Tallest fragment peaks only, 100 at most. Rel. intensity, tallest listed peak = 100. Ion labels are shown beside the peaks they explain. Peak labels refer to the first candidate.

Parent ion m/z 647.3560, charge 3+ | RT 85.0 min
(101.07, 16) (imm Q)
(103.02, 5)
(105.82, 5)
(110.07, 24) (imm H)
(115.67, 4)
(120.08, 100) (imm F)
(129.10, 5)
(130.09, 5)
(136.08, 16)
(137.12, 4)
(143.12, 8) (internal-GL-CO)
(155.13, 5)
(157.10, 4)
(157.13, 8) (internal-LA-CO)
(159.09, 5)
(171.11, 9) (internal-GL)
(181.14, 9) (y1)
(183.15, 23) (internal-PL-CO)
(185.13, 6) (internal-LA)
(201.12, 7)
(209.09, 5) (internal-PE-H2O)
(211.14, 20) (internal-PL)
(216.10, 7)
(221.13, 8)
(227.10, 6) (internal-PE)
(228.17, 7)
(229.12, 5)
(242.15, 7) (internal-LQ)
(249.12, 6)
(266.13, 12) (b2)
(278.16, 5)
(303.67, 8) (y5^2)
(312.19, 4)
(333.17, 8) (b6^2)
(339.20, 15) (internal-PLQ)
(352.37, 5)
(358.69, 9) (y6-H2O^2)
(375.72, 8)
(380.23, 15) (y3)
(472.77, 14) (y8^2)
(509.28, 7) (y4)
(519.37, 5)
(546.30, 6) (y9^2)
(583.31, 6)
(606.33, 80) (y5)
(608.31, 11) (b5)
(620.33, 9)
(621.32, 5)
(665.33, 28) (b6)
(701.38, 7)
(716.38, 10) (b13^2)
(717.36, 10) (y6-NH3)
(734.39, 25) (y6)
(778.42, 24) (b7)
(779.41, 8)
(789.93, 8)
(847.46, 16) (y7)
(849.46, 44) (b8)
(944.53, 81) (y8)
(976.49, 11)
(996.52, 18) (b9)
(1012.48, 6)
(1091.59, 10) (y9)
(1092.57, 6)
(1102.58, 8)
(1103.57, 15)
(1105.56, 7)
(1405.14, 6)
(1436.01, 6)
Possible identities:
1. HQTLQGLAFPLQPEAQR(+6.02) 0.99
Chemical formula: C80[13C]6H136N26O25
Theoretical neutral mass: 1939.0371 Da
Mass error: +4.7 ppm
Intensity explained: 75%
Backbone bonds with an ion: 12 of 16
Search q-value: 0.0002
Source protein: Twinfilin-2 (TWF2, Q6IBS0)
Taxon: Homo sapiens
Neutral mass: 1939.046 Da
Residues the ladder does not order: H1-Q2, T3-Q5, A15-Q16

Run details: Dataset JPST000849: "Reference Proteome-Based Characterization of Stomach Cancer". Organism of origin: Homo sapiens. Quantitative proteomic characterization of stomach (gastric) cancer cell lines using a SILAC-labelled reference proteome as an internal standard. Several gastric cancer cell lines (SNU-1, SNU-5, SNU-16, MKN-45, MKN-74) were analysed with replicates and peptide fractionation. Sample details: strain: SNU-1; material: cells; health: stomach cancer; fraction: fraction 7. Proteolytic enzyme: trypsin. Fragmentation by HCD; spectra measured on Q Exactive.